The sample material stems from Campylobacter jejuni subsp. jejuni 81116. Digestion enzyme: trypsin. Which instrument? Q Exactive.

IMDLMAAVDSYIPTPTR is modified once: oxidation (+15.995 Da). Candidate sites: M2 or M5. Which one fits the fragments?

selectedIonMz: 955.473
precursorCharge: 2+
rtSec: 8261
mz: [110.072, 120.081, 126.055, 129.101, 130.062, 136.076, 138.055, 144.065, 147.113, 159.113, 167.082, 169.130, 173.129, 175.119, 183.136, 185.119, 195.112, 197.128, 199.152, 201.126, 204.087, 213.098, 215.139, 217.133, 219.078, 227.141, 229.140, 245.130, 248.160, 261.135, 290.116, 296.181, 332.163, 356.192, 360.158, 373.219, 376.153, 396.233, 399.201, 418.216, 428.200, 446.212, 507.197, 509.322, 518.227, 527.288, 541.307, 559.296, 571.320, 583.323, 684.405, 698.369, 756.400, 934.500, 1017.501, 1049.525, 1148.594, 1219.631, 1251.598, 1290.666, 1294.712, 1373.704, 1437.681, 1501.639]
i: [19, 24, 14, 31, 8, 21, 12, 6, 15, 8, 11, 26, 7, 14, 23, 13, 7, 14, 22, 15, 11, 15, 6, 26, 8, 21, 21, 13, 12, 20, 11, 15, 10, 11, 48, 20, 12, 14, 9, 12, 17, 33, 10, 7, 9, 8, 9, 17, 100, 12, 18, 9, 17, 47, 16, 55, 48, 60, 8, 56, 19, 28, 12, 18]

Assigned site M5: IMDLM[Oxidation]AAVDSYIPTPTR. Agreement with b2 at 245.130 and b3 at 360.158 is found for M5 but not for M2.

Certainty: 99%
Explained peaks:
136.076: Imm-Y
175.119: y1
219.078: int M[Oxidation]A
245.130: b2
290.116: int M[Oxidation]AA
332.163: a3
356.192: y3-NH3
360.158: b3
373.219: y3
376.153: int DLM[Oxidation]
507.197: int MDLM[Oxidation]
571.320: y5
684.405: y6
934.500: y8
1049.525: y9
1148.594: y10
1219.631: y11
1290.666: y12
1373.704: y13-CH4SO